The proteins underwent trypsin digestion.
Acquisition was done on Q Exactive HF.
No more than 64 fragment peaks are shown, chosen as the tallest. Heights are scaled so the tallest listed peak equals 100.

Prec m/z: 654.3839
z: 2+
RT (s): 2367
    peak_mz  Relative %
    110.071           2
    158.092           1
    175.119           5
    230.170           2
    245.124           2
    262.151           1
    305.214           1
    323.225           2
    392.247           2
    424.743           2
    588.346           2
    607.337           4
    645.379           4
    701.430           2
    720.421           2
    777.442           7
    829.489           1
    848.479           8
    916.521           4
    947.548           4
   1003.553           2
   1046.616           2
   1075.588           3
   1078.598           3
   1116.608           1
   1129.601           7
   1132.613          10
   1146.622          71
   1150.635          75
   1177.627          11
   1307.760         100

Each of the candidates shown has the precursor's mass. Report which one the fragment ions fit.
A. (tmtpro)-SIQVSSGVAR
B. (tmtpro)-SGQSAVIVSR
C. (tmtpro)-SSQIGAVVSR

Answer: C

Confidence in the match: high
Labelled peaks:
158.09,y_1-NH3
175.12,y_1
245.12,y_2-NH3
262.15,y_2
305.21,intact tag
392.25,b_1
588.35,y_6
607.34,b_3
645.38,prec-H2O^2+
701.43,y_7
720.42,b_4
777.44,b_5
829.49,y_8
848.48,b_6
916.52,y_9
947.55,b_7
1046.62,b_8
1307.76,prec